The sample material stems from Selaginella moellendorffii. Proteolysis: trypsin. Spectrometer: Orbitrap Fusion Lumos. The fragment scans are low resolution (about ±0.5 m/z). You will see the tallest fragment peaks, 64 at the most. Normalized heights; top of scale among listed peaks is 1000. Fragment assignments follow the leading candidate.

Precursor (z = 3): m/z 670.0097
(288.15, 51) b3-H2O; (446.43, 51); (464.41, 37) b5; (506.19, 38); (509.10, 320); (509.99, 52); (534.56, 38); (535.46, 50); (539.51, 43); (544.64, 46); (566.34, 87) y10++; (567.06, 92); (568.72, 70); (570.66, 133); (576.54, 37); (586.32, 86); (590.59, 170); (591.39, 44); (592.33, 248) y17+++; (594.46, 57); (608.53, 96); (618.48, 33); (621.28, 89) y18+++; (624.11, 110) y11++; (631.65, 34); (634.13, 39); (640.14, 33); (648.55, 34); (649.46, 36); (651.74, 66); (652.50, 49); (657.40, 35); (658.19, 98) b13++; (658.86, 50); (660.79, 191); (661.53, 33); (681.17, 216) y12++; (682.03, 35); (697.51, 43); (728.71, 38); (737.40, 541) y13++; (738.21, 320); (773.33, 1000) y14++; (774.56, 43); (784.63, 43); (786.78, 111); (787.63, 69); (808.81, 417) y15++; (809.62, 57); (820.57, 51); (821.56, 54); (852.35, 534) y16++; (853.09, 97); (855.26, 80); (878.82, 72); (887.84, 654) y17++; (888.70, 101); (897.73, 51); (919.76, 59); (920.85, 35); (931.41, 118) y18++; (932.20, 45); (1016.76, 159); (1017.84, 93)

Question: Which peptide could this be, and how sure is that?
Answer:
* FSASAAINDGGWHHIVAVR (firm)

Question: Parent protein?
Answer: Laminin G domain-containing protein (SELMODRAFT_445106, D8SFM0), residues 656 to 674 (not unique: other genes encoding it, 4).

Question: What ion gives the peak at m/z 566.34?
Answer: The signal at m/z 566.34 is annotated y10++: the last 10 residues (GGWHHIVAVR), charge 2+.